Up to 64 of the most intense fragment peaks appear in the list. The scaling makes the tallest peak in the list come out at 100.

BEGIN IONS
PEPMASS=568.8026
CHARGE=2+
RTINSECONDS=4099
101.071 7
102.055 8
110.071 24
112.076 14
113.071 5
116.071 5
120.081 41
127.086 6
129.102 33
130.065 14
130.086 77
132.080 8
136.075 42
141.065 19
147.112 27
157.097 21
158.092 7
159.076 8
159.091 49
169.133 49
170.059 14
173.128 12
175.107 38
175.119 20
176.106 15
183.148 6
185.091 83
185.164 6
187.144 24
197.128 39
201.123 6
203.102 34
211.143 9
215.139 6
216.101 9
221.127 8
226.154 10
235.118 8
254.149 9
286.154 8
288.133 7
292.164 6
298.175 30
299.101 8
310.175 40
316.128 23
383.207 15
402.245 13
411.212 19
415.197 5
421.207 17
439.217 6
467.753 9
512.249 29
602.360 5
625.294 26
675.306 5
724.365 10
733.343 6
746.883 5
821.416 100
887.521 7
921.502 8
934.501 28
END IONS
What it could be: {"TTLPVWEYK": "secure, 99%"}
Modifications: none
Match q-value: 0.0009
Measured neutral mass: 1135.591 Da
Fragment matches: 102.06 [immonium E], 129.10 [y1-H2O], 130.09 [y1-NH3], 136.08 [immonium Y], 147.11 [y1], 159.09 [immonium W], 169.13 [PV-CO internal], 175.11 [a2], 183.15 [LP-CO internal], 185.09 [b2-H2O], 187.14 [TL-CO internal], 197.13 [PV internal], 203.10 [b2], 211.14 [LP internal], 215.14 [TL internal], 286.15 [VW internal], 288.13 [WE-CO internal], 292.16 [y2-H2O], 298.18 [b3-H2O], 310.18 [y2], 316.13 [WE internal], 383.21 [PVW internal], 411.21 [y6^2+], 415.20 [VWE internal], 421.21 [y3-H2O], 439.22 [y3], 467.75 [y7^2+], 512.25 [PVWE internal], 625.29 [y4], 675.31 [PVWEY internal], 724.37 [y5], 821.42 [y6], 934.50 [y7]

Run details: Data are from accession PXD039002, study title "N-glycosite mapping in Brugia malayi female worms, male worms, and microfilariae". Species of origin: Brugia malayi. Sample details: material: microfilariae; time: microfilariae; treatment: PNGase F deglycosylation in 18O water; extract: total tryptic peptides (no enrichment). Enzyme: trypsin. Instrument = Q Exactive; fragmentation = HCD.